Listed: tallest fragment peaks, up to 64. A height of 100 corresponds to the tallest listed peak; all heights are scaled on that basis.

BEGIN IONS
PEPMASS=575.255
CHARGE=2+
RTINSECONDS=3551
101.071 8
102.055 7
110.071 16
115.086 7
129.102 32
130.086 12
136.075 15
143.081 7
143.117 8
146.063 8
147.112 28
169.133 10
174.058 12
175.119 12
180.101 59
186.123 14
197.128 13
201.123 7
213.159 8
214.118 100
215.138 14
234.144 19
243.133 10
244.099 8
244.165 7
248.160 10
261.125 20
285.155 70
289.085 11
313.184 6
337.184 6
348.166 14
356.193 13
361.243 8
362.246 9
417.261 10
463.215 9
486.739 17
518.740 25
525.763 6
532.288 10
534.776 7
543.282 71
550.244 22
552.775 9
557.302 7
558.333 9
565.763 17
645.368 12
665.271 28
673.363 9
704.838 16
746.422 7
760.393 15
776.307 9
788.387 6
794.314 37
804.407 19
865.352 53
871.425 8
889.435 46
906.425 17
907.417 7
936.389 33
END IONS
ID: [Carbamyl]-GLAAEDSGGDSK
Estimated confidence: 99%
Modified residues: carbamylation on the N-terminus
Chemical formula: C44H72N14O22
Calculated monoisotopic mass: 1148.4946 Da
Intensity explained: 42%
Backbone bonds with an ion: 8 of 11
Protein match: N-alpha-acetyltransferase 10 (NAA10, P41227)
Location: 199-210
Observed mass: 1148.495 Da
Matched peaks:
immonium E	102.055
y1-H2O+	129.102
y1-NH3+	130.086
y1+	147.112
a2+	186.123
b2+	214.118
y2+	234.144
b3+	285.155
b4+	356.193
y5+	463.215
y6+	550.244
y7+	665.271
y8-H2O+	776.307
y8+	794.314
y9+	865.352
y10+	936.389

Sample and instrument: The biological material was derived from Homo sapiens. Recorded for this sample: material: primary fallopian tube epithelial cells. The digestion used trypsin. How were the ions fragmented? By HCD.